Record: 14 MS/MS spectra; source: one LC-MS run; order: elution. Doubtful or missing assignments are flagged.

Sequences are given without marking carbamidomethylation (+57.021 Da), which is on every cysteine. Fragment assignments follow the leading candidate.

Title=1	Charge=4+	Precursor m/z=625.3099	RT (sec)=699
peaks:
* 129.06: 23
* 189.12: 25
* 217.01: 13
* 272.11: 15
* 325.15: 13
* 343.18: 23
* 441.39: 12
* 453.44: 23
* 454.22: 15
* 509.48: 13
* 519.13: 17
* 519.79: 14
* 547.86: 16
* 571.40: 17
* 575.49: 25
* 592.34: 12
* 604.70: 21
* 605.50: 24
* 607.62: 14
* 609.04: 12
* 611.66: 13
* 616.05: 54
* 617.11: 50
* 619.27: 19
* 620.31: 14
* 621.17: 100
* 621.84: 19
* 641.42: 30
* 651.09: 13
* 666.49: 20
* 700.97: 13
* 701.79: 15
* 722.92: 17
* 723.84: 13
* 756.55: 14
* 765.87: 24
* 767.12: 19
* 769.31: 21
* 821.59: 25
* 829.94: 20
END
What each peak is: 272.11 = y2 +PR | 641.42 = y5 +QLQ | 769.31 = y6 +Q | 616.05 = y10++ | 666.49 = y11++ +T | 722.92 = y12++ +L | 767.12 = y19+++ | 621.17 = prec-H2O++++
Best candidate: QAHM(+15.99)MSSHQLTPVQHQQLQPR (prob. 0.45) / QAHMM(+15.99)SSHQLTPVQHQQLQPR (prob. 0.40)
Localization is not certain.

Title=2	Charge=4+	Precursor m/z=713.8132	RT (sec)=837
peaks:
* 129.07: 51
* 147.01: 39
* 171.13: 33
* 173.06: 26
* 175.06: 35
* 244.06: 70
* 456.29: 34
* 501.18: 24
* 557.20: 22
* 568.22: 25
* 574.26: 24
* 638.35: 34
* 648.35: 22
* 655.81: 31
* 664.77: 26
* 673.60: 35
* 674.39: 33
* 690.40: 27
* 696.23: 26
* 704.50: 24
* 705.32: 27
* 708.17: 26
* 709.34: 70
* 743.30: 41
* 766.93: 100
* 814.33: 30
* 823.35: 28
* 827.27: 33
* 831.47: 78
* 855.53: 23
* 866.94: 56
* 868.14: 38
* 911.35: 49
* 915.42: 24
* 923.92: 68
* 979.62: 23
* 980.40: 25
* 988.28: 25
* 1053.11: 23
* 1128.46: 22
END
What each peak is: 147.01 = y1 +K | 574.26 = y12++ | 638.35 = y13++ +E | 766.93 = y16++ +DAA | 831.47 = y17++ +E | 866.94 = y18++ +A | 923.92 = y19++ +N | 175.06 = b2 +SS | 911.35 = b19++ | 129.07 = y1-H2O | 1128.46 = y12-H2O | 979.62 = y20-H2O++ | 244.06 = b3-H2O | 915.42 = y19-NH3++ or y19-H2O++ | 988.28 = y20++ or b11-H2O
Best candidate: SSSATADEGAENAEDAAEDAGEKEGAGGKK (prob. 0.90)
Precursor error: +0.3 ppm
Intensity explained: 48%
Cleavages seen: 9 of 29
Source protein: Regulatory protein zeste (Dmel\CG3548, Q9W140)
Species: Drosophila melanogaster

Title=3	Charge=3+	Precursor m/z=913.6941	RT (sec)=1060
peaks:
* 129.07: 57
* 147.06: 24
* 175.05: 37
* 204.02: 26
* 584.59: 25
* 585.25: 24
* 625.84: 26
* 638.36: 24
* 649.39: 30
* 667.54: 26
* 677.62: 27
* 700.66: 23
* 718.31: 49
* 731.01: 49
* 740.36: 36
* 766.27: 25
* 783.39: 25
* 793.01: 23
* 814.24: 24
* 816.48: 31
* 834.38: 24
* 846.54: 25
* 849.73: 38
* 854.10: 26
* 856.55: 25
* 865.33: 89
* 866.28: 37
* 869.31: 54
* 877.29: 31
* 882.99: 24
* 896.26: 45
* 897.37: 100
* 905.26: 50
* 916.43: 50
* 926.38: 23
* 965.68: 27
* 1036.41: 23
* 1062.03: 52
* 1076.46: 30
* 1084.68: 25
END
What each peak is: none made
Best candidate: unidentified

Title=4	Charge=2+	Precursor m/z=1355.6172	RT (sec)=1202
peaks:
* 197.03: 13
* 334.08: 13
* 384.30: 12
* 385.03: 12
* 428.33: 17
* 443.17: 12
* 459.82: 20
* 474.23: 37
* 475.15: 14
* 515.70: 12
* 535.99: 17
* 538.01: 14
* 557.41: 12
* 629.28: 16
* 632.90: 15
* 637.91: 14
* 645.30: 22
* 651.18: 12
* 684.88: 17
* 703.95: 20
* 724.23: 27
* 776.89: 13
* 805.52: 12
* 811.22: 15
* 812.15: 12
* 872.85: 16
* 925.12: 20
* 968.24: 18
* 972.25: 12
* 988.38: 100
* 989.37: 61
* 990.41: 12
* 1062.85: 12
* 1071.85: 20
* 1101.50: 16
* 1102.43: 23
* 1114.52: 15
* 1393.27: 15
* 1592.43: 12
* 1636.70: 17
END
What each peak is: 988.38 = y9 | 1101.50 = y10 +L | 645.30 = b7 | 443.17 = y4-NH3 | 989.37 = y9 M+1
Best candidate: ISGGDSQTTSSTDDGSILPSTQDTSPR (prob. 0.60) / anything else (prob. 0.40)

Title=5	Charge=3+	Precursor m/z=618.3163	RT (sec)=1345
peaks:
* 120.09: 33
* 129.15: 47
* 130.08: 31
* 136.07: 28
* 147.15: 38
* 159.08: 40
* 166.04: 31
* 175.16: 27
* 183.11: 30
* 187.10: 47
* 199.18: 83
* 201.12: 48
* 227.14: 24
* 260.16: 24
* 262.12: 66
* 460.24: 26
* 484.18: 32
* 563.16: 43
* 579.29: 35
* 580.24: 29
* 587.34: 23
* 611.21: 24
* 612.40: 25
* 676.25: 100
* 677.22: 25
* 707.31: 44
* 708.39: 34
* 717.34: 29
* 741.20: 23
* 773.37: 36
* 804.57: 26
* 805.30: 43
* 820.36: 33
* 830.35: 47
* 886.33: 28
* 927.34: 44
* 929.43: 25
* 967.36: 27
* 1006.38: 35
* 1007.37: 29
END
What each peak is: 175.16 = y1 +R | 262.12 = y2 +S | 563.16 = y4 +WD | 676.25 = y5 +L | 886.33 = y7 +PI | 227.14 = b2 +LI | 967.36 = b8 | 484.18 = b8++ | 199.18 = a2 | 612.40 = prec-H2O+++ | 159.08 = imm W | 677.22 = y5 M+1
Best candidate: LIQM(+15.99)VHDNPILWDSR (prob. 0.90)
Precursor error: -1.7 ppm
Intensity explained: 36%
Cleavages seen: 6 of 14
Source protein: Mesoderm-expressed 2, isoform B (Mes2, Q9VNP3)
Species: Drosophila melanogaster

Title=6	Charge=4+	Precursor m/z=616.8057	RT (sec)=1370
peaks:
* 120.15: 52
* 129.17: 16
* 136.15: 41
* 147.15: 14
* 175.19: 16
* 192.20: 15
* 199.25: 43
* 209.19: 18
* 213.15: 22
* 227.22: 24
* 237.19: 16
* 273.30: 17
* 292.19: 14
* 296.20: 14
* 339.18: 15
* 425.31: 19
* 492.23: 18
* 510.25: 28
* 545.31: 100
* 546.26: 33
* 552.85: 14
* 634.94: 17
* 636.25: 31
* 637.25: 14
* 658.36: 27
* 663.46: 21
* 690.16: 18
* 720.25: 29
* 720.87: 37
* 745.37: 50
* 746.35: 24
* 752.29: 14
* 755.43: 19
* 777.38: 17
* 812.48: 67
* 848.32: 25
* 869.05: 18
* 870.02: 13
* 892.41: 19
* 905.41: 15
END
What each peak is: none made
Best candidate: no reliable match

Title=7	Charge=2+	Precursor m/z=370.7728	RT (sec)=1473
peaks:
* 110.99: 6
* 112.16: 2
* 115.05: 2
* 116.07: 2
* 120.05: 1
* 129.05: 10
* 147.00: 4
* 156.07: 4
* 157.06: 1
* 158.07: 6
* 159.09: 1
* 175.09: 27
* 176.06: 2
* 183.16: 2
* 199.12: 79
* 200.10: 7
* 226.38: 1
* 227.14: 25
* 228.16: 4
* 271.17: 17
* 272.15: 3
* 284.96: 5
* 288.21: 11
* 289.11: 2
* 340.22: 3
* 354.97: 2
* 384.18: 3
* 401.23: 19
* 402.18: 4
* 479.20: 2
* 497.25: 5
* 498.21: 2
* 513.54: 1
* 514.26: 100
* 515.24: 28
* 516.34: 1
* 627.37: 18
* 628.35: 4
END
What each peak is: none made
Best candidate: not identified

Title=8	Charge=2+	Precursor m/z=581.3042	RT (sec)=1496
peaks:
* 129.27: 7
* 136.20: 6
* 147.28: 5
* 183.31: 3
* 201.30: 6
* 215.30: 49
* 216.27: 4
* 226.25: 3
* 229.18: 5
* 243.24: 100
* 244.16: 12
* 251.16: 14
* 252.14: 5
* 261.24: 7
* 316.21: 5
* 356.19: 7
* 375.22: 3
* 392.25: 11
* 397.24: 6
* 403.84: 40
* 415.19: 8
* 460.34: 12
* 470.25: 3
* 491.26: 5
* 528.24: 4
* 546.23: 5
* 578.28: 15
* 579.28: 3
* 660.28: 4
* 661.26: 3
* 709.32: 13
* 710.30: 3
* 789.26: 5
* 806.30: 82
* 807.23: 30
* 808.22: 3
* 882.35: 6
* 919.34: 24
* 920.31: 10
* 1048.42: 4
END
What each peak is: 147.28 = y1 +K | 261.24 = y2 +N | 392.25 = y3 +M | 491.26 = y4 +V | 578.28 = y5 +S | 709.32 = y6 +M | 806.30 = y7 +P | 403.84 = y7++ | 919.34 = y8 +L | 460.34 = y8++ | 1048.42 = y9 +E | 243.24 = b2 +LE | 356.19 = b3 +L | 375.22 = y3-NH3 | 789.26 = y7-NH3 | 215.30 = a2 | 579.28 = y5 M+1 | 710.30 = y6 M+1 | 807.23 = y7 M+1 | 920.31 = y8 M+1
Best candidate: LELPMSVMNK (prob. 0.99)
Precursor error: +0.4 ppm
Intensity explained: 80%
Cleavages seen: 9 of 9
Source protein: Activator 1 subunit 5 (RfC3, Q9VKW3)
Species: Drosophila melanogaster

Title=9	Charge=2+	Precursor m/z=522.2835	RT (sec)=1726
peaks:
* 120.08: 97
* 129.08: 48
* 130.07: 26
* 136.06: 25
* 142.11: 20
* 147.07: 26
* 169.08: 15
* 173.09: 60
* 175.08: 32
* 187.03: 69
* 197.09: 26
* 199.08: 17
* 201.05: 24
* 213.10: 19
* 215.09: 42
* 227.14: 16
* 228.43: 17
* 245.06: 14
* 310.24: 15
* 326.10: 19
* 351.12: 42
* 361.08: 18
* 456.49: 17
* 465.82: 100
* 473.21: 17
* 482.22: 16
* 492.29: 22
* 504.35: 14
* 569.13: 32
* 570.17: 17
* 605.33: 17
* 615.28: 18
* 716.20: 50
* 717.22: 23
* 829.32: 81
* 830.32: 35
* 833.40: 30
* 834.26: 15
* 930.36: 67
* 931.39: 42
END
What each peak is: none made
Best candidate: no confident match

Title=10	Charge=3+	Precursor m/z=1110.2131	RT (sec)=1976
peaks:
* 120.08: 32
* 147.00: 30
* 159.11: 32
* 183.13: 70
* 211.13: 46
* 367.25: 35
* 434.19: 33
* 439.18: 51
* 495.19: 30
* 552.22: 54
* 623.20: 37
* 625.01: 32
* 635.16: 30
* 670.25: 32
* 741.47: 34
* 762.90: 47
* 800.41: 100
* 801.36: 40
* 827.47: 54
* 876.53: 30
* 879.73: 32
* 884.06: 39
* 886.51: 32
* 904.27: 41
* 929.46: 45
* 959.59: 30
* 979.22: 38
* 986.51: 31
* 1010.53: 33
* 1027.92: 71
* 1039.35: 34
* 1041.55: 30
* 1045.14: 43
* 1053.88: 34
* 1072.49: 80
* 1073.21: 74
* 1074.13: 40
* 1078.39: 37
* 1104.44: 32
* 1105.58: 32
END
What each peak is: 147.00 = y1 +K | 434.19 = y4 +ISS | 800.41 = y8 | 929.46 = y9 +E | 904.27 = y17++ | 1072.49 = y31+++ | 211.13 = b2 +IP | 439.18 = b4 +PM | 552.22 = b5 +I | 884.06 = b17++ | 183.13 = a2 | 1104.44 = prec-H2O+++ | 801.36 = y8 M+1
Best candidate: IPPMILAGTGAEHYADEVGCSMVEPGVLISSK (prob. 0.90)
Precursor error: -0.4 ppm
Intensity explained: 39%
Cleavages seen: 10 of 31
Source protein: LD05057p (Tasp1, Q9VUX9)
Species: Drosophila melanogaster

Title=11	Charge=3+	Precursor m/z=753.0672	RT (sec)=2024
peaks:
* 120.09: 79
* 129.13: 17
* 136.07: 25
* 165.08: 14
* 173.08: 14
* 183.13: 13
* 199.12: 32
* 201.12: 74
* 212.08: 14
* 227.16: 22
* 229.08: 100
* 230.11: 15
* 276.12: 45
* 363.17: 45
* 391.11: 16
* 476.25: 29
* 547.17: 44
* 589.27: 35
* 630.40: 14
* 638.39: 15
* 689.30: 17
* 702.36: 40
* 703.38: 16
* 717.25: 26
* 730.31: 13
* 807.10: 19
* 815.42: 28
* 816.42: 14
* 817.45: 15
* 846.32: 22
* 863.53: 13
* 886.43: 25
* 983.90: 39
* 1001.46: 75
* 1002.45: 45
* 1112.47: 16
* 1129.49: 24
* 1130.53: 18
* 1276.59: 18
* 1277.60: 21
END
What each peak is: none made
Best candidate: no peptide assigned

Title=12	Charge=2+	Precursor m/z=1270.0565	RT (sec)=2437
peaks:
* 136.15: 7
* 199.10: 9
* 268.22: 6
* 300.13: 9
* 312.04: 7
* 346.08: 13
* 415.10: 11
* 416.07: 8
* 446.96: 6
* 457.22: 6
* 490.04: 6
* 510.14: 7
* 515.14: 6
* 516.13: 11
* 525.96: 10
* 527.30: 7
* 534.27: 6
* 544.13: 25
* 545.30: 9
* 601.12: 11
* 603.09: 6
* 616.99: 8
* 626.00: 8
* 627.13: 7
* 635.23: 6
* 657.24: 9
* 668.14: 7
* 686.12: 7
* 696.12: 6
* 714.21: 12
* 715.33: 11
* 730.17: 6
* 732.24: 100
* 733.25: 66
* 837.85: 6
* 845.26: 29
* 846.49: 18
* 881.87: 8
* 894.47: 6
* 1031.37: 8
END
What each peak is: 446.96 = y4 | 534.27 = y5 +S | 635.23 = y6 +T | 732.24 = y7 +P | 845.26 = y8 +L | 1031.37 = y9 +W | 626.00 = b5 | 300.13 = y3-H2O | 516.13 = y5-H2O | 714.21 = y7-H2O | 696.12 = b6-NH3 | 527.30 = a4
Best candidate: YMM(+15.99)LASACTNMAFWLPTSEEGL (prob. 0.40) / YM(+15.99)MLASACTNMAFWLPTSEEGL (prob. 0.30) / YMMLASACTNM(+15.99)AFWLPTSEEGL (prob. 0.15)
Localization is not certain.
Source protein: WD repeat-containing protein 82 (Wdr82, Q9VLN1)
Species: Drosophila melanogaster

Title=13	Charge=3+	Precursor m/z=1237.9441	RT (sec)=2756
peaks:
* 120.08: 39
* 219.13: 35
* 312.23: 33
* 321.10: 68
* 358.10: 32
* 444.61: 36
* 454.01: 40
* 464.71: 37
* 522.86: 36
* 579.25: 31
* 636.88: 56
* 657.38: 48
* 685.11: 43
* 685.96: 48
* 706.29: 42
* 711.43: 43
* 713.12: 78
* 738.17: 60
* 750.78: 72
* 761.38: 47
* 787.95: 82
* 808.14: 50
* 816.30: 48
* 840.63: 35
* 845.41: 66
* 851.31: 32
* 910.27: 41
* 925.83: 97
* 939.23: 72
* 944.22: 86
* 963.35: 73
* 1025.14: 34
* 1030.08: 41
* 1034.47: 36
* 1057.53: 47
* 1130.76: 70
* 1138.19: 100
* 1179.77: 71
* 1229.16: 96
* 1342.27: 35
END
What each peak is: none made
Best candidate: unknown

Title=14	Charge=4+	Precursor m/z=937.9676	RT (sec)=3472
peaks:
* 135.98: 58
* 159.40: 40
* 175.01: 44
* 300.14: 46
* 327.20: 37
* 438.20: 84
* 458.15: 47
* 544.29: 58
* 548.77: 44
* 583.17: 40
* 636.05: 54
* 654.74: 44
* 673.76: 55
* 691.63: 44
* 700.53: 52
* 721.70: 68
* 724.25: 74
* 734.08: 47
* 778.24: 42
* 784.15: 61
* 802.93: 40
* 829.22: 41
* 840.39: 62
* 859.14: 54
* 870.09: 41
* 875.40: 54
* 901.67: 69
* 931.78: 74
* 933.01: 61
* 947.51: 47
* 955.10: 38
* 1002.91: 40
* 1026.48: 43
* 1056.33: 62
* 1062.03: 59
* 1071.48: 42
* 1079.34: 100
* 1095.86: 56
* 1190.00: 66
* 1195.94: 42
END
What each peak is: none made
Best candidate: none found

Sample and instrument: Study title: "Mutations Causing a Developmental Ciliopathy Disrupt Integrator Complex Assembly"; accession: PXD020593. The study covers Drosophila melanogaster and Homo sapiens. The study identifies INTS13 germline variants in families with an oral-facial-digital ciliopathy and tests how they affect Integrator complex assembly. These runs are affinity pull-downs from nuclear extracts of S2 cells expressing tagged wild-type INTS13, the two patient-derived INTS13 variants, or INTS15, compared with control pull-downs, to identify co-purifying Integrator subunits. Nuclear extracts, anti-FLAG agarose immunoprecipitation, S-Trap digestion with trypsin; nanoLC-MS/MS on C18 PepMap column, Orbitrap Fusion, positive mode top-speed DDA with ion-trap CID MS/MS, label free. Sample details: strain: S2. Enzymatic digestion was performed using trypsin. Acquisition was done on Orbitrap Fusion. MS2 resolution: low (0.5 m/z tolerance).